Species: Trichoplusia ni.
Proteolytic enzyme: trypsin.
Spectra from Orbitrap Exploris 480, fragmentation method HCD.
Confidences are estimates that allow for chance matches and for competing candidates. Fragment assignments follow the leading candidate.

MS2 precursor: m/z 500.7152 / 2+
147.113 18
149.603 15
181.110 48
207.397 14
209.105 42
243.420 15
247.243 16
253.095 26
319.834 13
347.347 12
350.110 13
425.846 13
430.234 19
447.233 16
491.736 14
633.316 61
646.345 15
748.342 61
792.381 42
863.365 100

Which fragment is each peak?
253.095: b2, 350.110: b3-H2O, 447.233: y4, 633.316: y5, 748.342: y6, 863.365: y7

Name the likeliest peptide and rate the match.
HDDWSQGR - very high, 99%